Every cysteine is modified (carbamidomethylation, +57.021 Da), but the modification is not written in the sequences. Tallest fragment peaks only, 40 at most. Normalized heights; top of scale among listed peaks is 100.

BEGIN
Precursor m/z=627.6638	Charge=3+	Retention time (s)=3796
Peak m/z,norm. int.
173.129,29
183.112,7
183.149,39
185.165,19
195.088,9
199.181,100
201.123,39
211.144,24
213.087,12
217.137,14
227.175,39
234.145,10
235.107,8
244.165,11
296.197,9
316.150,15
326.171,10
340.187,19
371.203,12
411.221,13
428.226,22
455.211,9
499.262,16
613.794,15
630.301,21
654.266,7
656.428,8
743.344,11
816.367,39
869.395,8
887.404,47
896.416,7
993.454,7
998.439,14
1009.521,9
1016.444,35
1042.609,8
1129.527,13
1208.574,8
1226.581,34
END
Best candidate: LIISLDPLEAGEMAGHSK
Confidence: near certain
Could also be: n/a
Mods: none
Chemical formula: C82H137N21O27S
Intensity explained: 85%
Protein's organism: Madurella mycetomatis
Precursor neutral mass: 1879.970 Da
Matched peaks:
| m/z | ion |
|---|---|
| 173.13 | int. IS-CO |
| 183.11 | int. IS-H2O |
| 183.15 | int. PL-CO |
| 195.09 | int. GH |
| 199.18 | a2 |
| 201.12 | int. IS |
| 211.14 | int. PL |
| 213.09 | int. DP |
| 227.18 | b2 |
| 234.15 | y2 |
| 316.15 | int. SLD |
| 326.17 | int. LDP |
| 340.19 | int. PLE |
| 371.20 | y3 |
| 411.22 | int. PLEA |
| 428.23 | y4 |
| 455.21 | int. DPLE |
| 499.26 | y5 |
| 613.79 | y12²⁺ |
| 630.30 | y6 |
| 816.37 | y8 |
| 869.40 | y9-H2O |
| 887.40 | y9 |
| 998.44 | y10-H2O |
| 1016.44 | y10 |
| 1129.53 | y11 |
| 1208.57 | y12-H2O |
| 1226.58 | y12 |

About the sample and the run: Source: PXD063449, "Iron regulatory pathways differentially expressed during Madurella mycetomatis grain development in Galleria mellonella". Taxonomy: Madurella mycetomatis. The sample: strain: MM55; material: mycelia; treatment: iron limitation; time: 7 days; medium: iron-deplete yeast nitrogen base with glucose and glutamine, pH 6.5; extract: SDS lysate, FASP tryptic digest. Enzyme used for proteolysis: trypsin. Mass spectrometer: Q Exactive. Fragmentation method: HCD.